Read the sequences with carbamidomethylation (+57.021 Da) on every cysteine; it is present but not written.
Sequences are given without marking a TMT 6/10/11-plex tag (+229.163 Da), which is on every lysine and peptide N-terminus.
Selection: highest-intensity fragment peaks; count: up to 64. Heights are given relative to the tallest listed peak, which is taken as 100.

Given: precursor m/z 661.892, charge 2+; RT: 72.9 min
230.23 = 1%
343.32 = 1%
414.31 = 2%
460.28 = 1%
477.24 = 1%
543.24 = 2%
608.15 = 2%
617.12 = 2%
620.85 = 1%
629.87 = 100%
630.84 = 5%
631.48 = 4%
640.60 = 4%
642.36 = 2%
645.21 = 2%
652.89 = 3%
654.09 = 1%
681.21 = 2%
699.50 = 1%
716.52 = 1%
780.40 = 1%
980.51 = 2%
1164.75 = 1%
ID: LAEVGM(ox)TK (confidence 0.90)
Cleavages seen: 3 of 7; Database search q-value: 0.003; Taxon: Paratrimastix pyriformis; Order taken from the database: L1-E3, G5-M6, T7-K8
What each peak is:
477.24	y2 +TK
543.24	b3 +LAE
642.36	b4 +V
652.89	parent-H2O++

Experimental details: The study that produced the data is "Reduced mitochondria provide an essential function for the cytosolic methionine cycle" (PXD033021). Derived from Paratrimastix pyriformis. Digestion: trypsin. Acquisition details: instrument Orbitrap Fusion, fragmentation CID. Fragment masses are of low resolution, good to about 0.5 m/z.